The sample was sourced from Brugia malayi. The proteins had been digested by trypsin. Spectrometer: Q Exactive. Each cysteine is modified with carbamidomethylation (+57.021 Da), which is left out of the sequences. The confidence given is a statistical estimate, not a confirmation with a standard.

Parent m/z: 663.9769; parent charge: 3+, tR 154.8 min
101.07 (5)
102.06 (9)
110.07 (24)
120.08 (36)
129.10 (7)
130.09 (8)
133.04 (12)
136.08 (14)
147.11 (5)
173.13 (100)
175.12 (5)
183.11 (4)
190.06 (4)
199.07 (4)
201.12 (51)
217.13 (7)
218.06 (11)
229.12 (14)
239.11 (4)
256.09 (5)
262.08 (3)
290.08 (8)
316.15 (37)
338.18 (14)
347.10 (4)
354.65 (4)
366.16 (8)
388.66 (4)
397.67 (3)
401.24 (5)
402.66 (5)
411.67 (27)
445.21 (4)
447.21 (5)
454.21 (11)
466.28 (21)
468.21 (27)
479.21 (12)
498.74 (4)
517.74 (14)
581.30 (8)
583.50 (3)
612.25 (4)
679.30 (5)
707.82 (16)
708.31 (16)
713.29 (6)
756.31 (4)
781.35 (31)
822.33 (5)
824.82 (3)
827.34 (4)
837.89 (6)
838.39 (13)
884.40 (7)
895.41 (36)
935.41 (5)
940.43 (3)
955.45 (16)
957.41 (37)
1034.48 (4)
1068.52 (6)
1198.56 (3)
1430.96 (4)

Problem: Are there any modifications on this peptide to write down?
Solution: None.

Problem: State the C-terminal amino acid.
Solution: Lysine (K)

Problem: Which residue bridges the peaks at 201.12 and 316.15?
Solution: For a gap of 115.03, the match is aspartate (D), with residue mass 115.03.

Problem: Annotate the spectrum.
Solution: y1 = 147.11, y3 = 466.28, y4 = 581.30, y7 = 884.40, y8 = 955.45, y9 = 1068.52, y11²⁺ = 679.30, y12²⁺ = 707.82, y13²⁺ = 781.35, y14²⁺ = 837.89, y15²⁺ = 895.41, b2 = 201.12, b3 = 316.15, y1-H2O = 129.10, y1-NH3 = 130.09, b2-H2O = 183.11, a2 = 173.13, internal GC-CO = 190.06, internal GC = 218.06, internal LD = 229.12, internal CE-CO = 262.08, internal CE = 290.08, internal GCE = 347.10, E immonium = 102.06, F immonium = 120.08, C(cam) immonium = 133.04, Y immonium = 136.08, y12²⁺ 13C = 708.31

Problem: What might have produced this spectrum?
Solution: SLDLFGCELATSDDYRK
Match probability: 99%

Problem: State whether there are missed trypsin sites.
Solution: Yes: after R16 (1 in all).

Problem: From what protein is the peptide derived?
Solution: Bm5853 (Bm5853, A0A1I9GDI3), residues 143 to 159.

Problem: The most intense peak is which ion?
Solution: The signal at m/z 173.13 corresponds to a2, namely the first 2 residues (SL), charge 1+, minus CO.

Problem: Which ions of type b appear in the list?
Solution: b2 and b3.